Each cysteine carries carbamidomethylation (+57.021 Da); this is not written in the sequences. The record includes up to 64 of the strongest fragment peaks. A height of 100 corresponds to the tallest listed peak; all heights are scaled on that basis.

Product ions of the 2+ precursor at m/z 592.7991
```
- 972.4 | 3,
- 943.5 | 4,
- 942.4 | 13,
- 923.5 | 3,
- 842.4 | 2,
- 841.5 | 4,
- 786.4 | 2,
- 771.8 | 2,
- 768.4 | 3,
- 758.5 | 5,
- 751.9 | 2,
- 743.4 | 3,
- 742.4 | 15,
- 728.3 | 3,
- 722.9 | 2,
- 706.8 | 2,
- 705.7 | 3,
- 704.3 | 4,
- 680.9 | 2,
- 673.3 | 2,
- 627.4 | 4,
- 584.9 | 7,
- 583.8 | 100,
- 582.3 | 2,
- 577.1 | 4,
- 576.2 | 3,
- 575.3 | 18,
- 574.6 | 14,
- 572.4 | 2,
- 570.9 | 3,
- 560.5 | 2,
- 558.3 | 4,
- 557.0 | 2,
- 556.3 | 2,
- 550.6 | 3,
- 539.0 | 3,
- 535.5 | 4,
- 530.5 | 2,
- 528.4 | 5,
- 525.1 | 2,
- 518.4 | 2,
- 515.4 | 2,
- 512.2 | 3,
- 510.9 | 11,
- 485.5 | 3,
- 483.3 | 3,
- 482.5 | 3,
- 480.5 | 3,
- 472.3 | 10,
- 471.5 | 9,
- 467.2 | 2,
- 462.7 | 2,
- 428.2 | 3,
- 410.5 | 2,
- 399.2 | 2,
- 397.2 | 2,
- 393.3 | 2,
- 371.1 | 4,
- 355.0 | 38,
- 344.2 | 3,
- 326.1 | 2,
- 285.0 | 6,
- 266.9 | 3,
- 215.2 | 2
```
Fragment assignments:
y3: 399.2
y4: 512.2
y5: 627.4
y6: 742.4
y7: 841.5
y8: 942.4
y8^2: 471.5
b3: 344.2
b5: 558.3
b6: 673.3
b7: 786.4
b8: 923.5
b7-18: 768.4
a2: 215.2
precursor-18^2: 583.8
y6 iso1: 743.4
y7 iso1: 842.4
y8 iso1: 943.5
Ranked matches:
* EITVDDLHSR (confidence 0.99)
Modifications: none
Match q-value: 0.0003
Protein match: Phospho-2-dehydro-3-deoxyheptonate aldolase (KP509_04G015600, A0A8T2UY97)
Residues: 477-486
Taxon: Ceratopteris richardii
Neutral mass: 1183.584 Da

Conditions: Taxonomy: Ceratopteris richardii. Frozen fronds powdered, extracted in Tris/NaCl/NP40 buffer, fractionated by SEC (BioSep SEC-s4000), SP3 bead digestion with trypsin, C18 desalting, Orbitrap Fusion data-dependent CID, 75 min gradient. Sample details: run type: fraction series; material: frond extract; extract: native extract, size exclusion chromatography. The sample was digested using trypsin. The data come from Orbitrap Fusion. Fragment m/z values are accurate only to about 0.5.